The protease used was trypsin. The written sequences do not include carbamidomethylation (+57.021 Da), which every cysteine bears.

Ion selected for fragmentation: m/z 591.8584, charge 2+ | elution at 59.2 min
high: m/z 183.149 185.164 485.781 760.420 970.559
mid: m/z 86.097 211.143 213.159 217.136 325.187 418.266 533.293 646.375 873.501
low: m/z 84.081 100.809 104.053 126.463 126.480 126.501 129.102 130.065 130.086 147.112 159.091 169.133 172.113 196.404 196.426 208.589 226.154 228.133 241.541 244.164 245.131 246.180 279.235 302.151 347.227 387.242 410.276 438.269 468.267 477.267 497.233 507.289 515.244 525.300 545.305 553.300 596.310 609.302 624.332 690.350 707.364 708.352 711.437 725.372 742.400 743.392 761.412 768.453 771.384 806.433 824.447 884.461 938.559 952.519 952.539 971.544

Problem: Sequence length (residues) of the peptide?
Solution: Peptide length = 11 residues.

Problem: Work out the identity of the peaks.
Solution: [(147.112, "y1"), (246.180, "y2"), (347.227, "y3"), (418.266, "y4"), (533.293, "y5"), (646.375, "y6"), (760.420, "y7"), (873.501, "y8"), (970.559, "y9"), (485.781, "y9^2"), (213.159, "b2"), (129.102, "y1-H2O"), (130.086, "y1-NH3"), (742.400, "y7-H2O"), (743.392, "y7-NH3"), (952.539, "y9-H2O"), (477.267, "y9-NH3^2"), (185.164, "a2"), (183.149, "internal-LP-CO"), (211.143, "internal-LP"), (228.133, "internal-LN"), (325.187, "internal-PLN"), (438.269, "internal-LPLN"), (553.300, "internal-PLNLD"), (624.332, "internal-PLNLDA"), (84.081, "imm(K-NH3)"), (86.097, "imm(L/I)")]

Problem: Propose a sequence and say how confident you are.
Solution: VLPLNLDATVK, probability 0.99

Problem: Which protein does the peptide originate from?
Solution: DUF1760-domain-containing protein (SMACR_06706, A0A8S8ZS71), residues 598 to 608.

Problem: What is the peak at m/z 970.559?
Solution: The peak at m/z 970.559 is assigned to y9, which represents the last 9 residues (PLNLDATVK), charge 1+.